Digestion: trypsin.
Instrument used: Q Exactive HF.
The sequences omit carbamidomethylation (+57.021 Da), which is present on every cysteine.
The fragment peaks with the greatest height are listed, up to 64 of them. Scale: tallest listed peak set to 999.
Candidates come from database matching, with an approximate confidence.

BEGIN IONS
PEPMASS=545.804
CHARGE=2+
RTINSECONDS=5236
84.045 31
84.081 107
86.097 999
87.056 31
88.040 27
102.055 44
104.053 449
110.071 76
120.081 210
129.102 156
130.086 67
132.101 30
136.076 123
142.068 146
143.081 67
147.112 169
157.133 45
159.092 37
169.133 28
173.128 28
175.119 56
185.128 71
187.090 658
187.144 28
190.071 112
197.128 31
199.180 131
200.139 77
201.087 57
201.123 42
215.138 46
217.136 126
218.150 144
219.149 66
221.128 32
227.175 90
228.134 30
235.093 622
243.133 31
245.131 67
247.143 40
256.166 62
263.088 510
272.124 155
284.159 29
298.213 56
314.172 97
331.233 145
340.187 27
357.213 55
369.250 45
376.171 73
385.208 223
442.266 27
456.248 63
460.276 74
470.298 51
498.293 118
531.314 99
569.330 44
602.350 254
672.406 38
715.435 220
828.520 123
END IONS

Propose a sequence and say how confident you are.
MMILAAELAK, probability 99%

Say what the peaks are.
imm. E-H2O 84.045
imm. K-NH3 84.081
imm. L/I 86.097
imm. E 102.055
imm. M 104.053
y1-H2O 129.102
y1-NH3 130.086
internal AA 143.081
y1 147.112
internal LA-CO 157.133
internal LA 185.128
internal IL-CO 199.180
y2-H2O 200.139
internal AE 201.087
y2-NH3 201.123
internal EL-CO 215.138
internal MI-CO 217.136
y2 218.150
internal IL 227.175
a2 235.093
internal EL 243.133
internal MI 245.131
internal LAA 256.166
b2 263.088
internal AAE 272.124
internal ILA 298.213
internal AEL 314.172
y3 331.233
internal ILAA 369.250
b3 376.171
internal LAAE 385.208
y4-H2O 442.266
y4 460.276
y5 531.314
y6 602.350
y7 715.435
y8 828.520

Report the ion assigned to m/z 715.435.
At m/z 715.435: y7, corresponding to the last 7 residues (LAAELAK), charge 1+.